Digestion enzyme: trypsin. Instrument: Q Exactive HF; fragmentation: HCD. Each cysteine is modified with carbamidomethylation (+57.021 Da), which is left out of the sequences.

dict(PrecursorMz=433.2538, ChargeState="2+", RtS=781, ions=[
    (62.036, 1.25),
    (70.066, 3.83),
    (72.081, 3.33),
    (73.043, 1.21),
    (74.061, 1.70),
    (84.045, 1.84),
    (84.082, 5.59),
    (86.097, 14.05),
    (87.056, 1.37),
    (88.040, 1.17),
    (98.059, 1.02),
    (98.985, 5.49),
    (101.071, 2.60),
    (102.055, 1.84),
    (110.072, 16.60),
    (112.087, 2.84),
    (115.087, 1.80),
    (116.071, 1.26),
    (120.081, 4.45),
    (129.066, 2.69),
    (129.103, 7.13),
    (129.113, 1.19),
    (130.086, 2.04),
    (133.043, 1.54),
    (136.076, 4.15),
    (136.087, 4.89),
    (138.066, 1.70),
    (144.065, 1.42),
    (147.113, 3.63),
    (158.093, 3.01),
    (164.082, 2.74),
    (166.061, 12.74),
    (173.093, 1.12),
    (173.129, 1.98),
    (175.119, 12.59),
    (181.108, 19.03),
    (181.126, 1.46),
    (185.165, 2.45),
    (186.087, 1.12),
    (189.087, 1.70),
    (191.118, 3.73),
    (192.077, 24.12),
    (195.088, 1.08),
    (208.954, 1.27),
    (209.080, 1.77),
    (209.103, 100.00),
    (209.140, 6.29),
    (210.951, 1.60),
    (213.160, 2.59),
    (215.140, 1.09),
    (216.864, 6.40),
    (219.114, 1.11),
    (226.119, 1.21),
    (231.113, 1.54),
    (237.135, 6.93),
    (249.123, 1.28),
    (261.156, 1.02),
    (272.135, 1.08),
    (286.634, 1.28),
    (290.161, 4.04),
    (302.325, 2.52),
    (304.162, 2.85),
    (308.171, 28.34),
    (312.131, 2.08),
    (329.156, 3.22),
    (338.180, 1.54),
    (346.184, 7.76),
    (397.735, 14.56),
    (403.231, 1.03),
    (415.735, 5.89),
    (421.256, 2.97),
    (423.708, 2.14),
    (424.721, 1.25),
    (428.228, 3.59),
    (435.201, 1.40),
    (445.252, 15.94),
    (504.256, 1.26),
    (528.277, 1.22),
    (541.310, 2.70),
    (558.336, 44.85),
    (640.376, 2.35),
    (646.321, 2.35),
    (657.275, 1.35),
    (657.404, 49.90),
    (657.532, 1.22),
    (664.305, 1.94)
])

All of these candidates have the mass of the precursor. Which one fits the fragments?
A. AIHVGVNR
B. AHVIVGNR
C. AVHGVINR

B, sequence AHVIVGNR. Per candidate, the matched b and y ions number 4 for A, 9 for B and 4 for C.

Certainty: 0.99
Explained peaks: 175.119 = y(1) | 346.184 = y(3) | 445.252 = y(4) | 558.336 = y(5) | 657.404 = y(6) | 397.735 = y(7)²⁺ | 209.103 = b(2) | 308.171 = b(3) | 421.256 = b(4) | 158.093 = y(1)-NH3 | 272.135 = y(2)-NH3 | 329.156 = y(3)-NH3 | 428.228 = y(4)-NH3 | 541.310 = y(5)-NH3 | 640.376 = y(6)-NH3 | 290.161 = b(3)-H2O | 181.108 = a(2) | 185.165 = VI-CO internal | 209.140 = HV-CO internal | 213.160 = VI internal | 237.135 = HV internal | 72.081 = immonium V | 86.097 = immonium L/I | 87.056 = immonium N | 110.072 = immonium H | 112.087 = immonium R-NH3 | 129.113 = immonium R